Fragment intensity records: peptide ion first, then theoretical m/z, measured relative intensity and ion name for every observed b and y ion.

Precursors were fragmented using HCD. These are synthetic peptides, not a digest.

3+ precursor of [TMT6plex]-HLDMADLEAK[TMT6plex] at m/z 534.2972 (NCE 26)
224.160 -> 1 [y2²⁺]
298.174 -> 12 [b3²⁺]
345.223 -> 3 [y4²⁺]
363.694 -> 14 [b4²⁺]
367.229 -> 2 [b1]
376.276 -> 25 [y1]
399.212 -> 11 [b5²⁺]
447.313 -> 63 [y2]
456.726 -> 100 [b6²⁺]
480.313 -> 3 [b2]
513.268 -> 12 [b7²⁺]
576.355 -> 47 [y3]
577.789 -> 12 [b8²⁺]
595.340 -> 10 [b3]
613.308 -> 2 [b9²⁺]
689.440 -> 8 [y4]
726.381 -> 6 [b4]
797.418 -> 8 [b5]
804.466 -> 9 [y5]
875.504 -> 2 [y6]
912.445 -> 36 [b6]
1025.529 -> 6 [b7]

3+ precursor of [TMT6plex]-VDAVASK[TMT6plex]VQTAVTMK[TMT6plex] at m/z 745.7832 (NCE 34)
329.239 -> 43 [b1]
376.276 -> 57 [y1]
444.266 -> 100 [b2]
507.316 -> 29 [y2]
515.303 -> 29 [b3]
565.353 -> 57 [b7²⁺]
608.364 -> 71 [y3]
614.371 -> 43 [b4]
614.887 -> 71 [b8²⁺]
678.916 -> 86 [b9²⁺]
685.408 -> 29 [b5]
707.432 -> 43 [y4]
729.440 -> 57 [b10²⁺]
732.455 -> 14 [y9²⁺]
764.959 -> 71 [b11²⁺]
775.971 -> 29 [y10²⁺]
778.469 -> 29 [y5]
811.489 -> 29 [y11²⁺]
814.493 -> 57 [b12²⁺]
861.023 -> 14 [y12²⁺]
865.017 -> 14 [b13²⁺]
879.517 -> 29 [y6]
896.542 -> 57 [y13²⁺]
954.055 -> 43 [y14²⁺]
1007.576 -> 29 [y7]

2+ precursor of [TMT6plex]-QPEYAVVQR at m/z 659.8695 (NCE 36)
175.119 -> 30 [y1]
303.178 -> 5 [y2]
358.229 -> 97 [b1]
402.246 -> 3 [y3]
572.352 -> 7 [y5]
584.324 -> 14 [b3]
735.415 -> 14 [y6]
747.387 -> 9 [b4]
818.425 -> 26 [b5]
864.457 -> 4 [y7]
917.493 -> 27 [b6]
961.510 -> 100 [y8]
1016.561 -> 13 [b7]
1144.620 -> 8 [b8]

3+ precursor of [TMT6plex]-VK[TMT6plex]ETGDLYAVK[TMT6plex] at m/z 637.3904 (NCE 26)
329.239 -> 3 [b1]
343.752 -> 2 [b2²⁺]
376.276 -> 17 [y1]
408.273 -> 12 [b3²⁺]
458.797 -> 8 [b4²⁺]
475.344 -> 17 [y2]
487.308 -> 4 [b5²⁺]
544.821 -> 100 [b6²⁺]
546.381 -> 26 [y3]
601.363 -> 38 [b7²⁺]
682.895 -> 38 [b8²⁺]
709.445 -> 21 [y4]
718.414 -> 35 [b9²⁺]
767.948 -> 15 [b10²⁺]
791.466 -> 7 [y10²⁺]
822.529 -> 30 [y5]
937.556 -> 2 [y6]
994.577 -> 4 [y7]
1088.635 -> 2 [b6]
1095.625 -> 3 [y8]
1201.719 -> 2 [b7]

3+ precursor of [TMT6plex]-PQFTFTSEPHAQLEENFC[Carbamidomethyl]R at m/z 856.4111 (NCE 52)
175.119 -> 30 [y1]
327.223 -> 4 [b1]
335.150 -> 9 [y2]
455.282 -> 100 [b2]
482.218 -> 8 [y3]
596.261 -> 9 [y4]
602.350 -> 50 [b3]
703.398 -> 41 [b4]
725.304 -> 5 [y5]
850.466 -> 13 [b5]
854.346 -> 2 [y6]
951.514 -> 5 [b6]
967.430 -> 2 [y7]
1038.546 -> 2 [b7]
1166.526 -> 3 [y9]

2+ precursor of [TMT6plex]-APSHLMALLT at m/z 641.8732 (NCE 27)
233.150 -> 1 [y2]
368.221 -> 11 [b5²⁺]
433.741 -> 16 [b6²⁺]
469.260 -> 100 [b7²⁺]
525.802 -> 57 [b8²⁺]
582.344 -> 13 [b9²⁺]
622.351 -> 3 [b4]
735.435 -> 3 [b5]
866.476 -> 2 [b6]
937.513 -> 2 [b7]
1050.597 -> 2 [b8]

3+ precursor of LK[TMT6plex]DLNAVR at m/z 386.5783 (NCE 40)
175.119 -> 100 [y1]
236.178 -> 2 [b2²⁺]
274.187 -> 18 [y2]
293.692 -> 3 [b3²⁺]
345.224 -> 34 [y3]
459.267 -> 79 [y4]
471.349 -> 24 [b2]
522.822 -> 4 [y7²⁺]
572.352 -> 23 [y5]
586.376 -> 84 [b3]
687.378 -> 13 [y6]

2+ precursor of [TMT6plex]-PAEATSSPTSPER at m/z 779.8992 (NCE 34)
175.119 -> 100 [y1]
398.260 -> 34 [b2]
401.214 -> 26 [y3]
488.246 -> 12 [y4]
527.303 -> 74 [b3]
598.340 -> 31 [b4]
686.347 -> 34 [y6]
699.387 -> 22 [b5]
773.379 -> 19 [y7]
786.419 -> 32 [b6]
860.411 -> 23 [y8]
873.452 -> 57 [b7]
961.458 -> 29 [y9]
1032.496 -> 36 [y10]
1071.552 -> 16 [b9]
1158.584 -> 23 [b10]
1161.538 -> 21 [y11]
1232.575 -> 10 [y12]
1384.679 -> 23 [b12]

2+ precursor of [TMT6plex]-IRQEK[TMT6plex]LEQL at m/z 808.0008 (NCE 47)
132.102 -> 6 [y1]
343.254 -> 85 [b1]
499.355 -> 53 [b2]
557.361 -> 23 [b5²⁺]
613.903 -> 12 [b6²⁺]
627.414 -> 15 [b3]
678.424 -> 19 [b7²⁺]
742.453 -> 5 [b8²⁺]
756.457 -> 100 [b4]
859.545 -> 9 [y5]
1272.747 -> 5 [y8]

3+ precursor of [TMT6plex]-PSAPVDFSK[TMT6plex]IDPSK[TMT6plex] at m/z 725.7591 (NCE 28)
376.276 -> 6 [y1]
414.255 -> 4 [b2]
463.308 -> 1 [y2]
485.292 -> 12 [b3]
560.361 -> 80 [y3]
573.368 -> 1 [y6²⁺]
616.884 -> 2 [y7²⁺]
675.387 -> 8 [y4]
681.413 -> 2 [b5]
690.419 -> 33 [y8²⁺]
694.403 -> 12 [b9²⁺]
747.932 -> 2 [y9²⁺]
750.945 -> 10 [b10²⁺]
788.472 -> 3 [y5]
796.440 -> 14 [b6]
808.458 -> 100 [b11²⁺]
845.993 -> 12 [y11²⁺]
881.511 -> 3 [y12²⁺]
900.501 -> 1 [b13²⁺]
925.027 -> 2 [y13²⁺]

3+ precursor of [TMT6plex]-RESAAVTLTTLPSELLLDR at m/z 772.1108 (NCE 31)
175.119 -> 6 [y1]
372.714 -> 2 [b5²⁺]
403.230 -> 2 [y3]
422.248 -> 5 [b6²⁺]
471.766 -> 19 [y8²⁺]
472.772 -> 16 [b7²⁺]
515.314 -> 3 [b2]
516.314 -> 3 [y4]
528.308 -> 4 [y9²⁺]
529.314 -> 21 [b8²⁺]
579.838 -> 24 [b9²⁺]
629.398 -> 4 [y5]
630.361 -> 32 [b10²⁺]
686.904 -> 25 [b11²⁺]
744.420 -> 2 [b5]
758.441 -> 3 [y6]
843.489 -> 6 [b6]
845.473 -> 7 [y7]
900.009 -> 1 [b15²⁺]
900.509 -> 3 [y17²⁺]
942.525 -> 100 [y8]
944.536 -> 9 [b7]
956.551 -> 1 [b16²⁺]
1055.609 -> 13 [y9]
1057.620 -> 5 [b8]
1070.607 -> 2 [b18²⁺]
1156.657 -> 14 [y10]
1158.668 -> 4 [b9]
1257.705 -> 13 [y11]
1259.716 -> 5 [b10]
1370.789 -> 3 [y12]
1372.800 -> 7 [b11]
1471.837 -> 2 [y13]

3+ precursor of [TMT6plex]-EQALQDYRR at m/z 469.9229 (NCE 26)
175.119 -> 11 [y1]
247.645 -> 100 [y3²⁺]
305.159 -> 3 [y4²⁺]
331.220 -> 1 [y2]
359.213 -> 3 [b1]
369.188 -> 3 [y5²⁺]
425.730 -> 2 [y6²⁺]
461.249 -> 2 [y7²⁺]
487.271 -> 9 [b2]
494.283 -> 3 [y3]
525.278 -> 5 [y8²⁺]
558.308 -> 29 [b3]
609.310 -> 5 [y4]
617.325 -> 14 [b8²⁺]
671.393 -> 11 [b4]
737.369 -> 3 [y5]
799.451 -> 2 [b5]
914.478 -> 36 [b6]

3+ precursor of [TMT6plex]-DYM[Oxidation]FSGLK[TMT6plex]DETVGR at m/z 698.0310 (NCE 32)
175.119 -> 40 [y1]
345.197 -> 40 [b1]
432.257 -> 20 [y4]
561.299 -> 100 [y5]
719.399 -> 20 [y11²⁺]
766.397 -> 40 [b9²⁺]
881.442 -> 20 [b11²⁺]
959.487 -> 20 [b13²⁺]

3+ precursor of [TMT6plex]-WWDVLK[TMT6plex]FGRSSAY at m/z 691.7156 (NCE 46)
182.081 -> 30 [y1]
253.118 -> 9 [y2]
416.250 -> 55 [b1]
572.819 -> 2 [y8²⁺]
583.283 -> 5 [y5]
602.329 -> 15 [b2]
629.361 -> 5 [y9²⁺]
640.305 -> 13 [y6]
643.887 -> 26 [b6²⁺]
678.896 -> 13 [y10²⁺]
717.356 -> 100 [b3]
745.932 -> 5 [b8²⁺]
787.373 -> 17 [y7]
816.424 -> 25 [b4]
829.449 -> 4 [y12²⁺]
929.508 -> 9 [b5]
946.533 -> 8 [b12²⁺]
1144.631 -> 4 [y8]
1257.715 -> 4 [y9]